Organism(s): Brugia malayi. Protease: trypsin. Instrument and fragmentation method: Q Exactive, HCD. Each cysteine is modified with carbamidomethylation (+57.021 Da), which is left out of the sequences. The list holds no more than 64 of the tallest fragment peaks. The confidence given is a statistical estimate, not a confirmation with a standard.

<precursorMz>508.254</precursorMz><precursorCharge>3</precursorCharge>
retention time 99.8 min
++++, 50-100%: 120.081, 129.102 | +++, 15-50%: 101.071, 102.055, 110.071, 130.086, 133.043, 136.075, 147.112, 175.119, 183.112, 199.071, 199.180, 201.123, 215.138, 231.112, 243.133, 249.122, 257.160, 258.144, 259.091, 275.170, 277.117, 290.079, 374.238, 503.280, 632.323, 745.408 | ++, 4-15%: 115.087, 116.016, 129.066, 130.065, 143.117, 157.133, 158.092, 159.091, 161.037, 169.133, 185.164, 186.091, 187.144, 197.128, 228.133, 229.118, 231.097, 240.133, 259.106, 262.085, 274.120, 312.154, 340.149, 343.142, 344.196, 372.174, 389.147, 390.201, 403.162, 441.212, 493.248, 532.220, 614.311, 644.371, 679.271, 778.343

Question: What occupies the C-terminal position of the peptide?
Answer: Lysine (K)

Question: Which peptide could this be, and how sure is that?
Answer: EFICEVLEEVQK [near certain]

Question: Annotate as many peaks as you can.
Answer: y_1 147.112 | y_2 275.170 | y_3 374.238 | y_4 503.280 | y_5 632.323 | y_6 745.408 | b_2 277.117 | b_3 390.201 | b_5 679.271 | b_6 778.343 | y_1-H2O 129.102 | y_1-NH3 130.086 | y_2-H2O 257.160 | y_2-NH3 258.144 | y_5-H2O 614.311 | b_2-H2O 259.106 | b_4-H2O 532.220 | a_1 102.055 | a_2 249.122 | int. LEE 372.174 | int. CEV 389.147 | int. ICE 403.162 | Q immonium 101.071 | F immonium 120.081 | C(cam) immonium 133.043

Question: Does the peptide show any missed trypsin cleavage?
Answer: Count: 0.

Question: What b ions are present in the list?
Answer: b2, b3, b5 and b6.

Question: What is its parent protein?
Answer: Tyrosine--tRNA ligase (bma-yars-1, A0A0H5SN08), residues 323 to 334.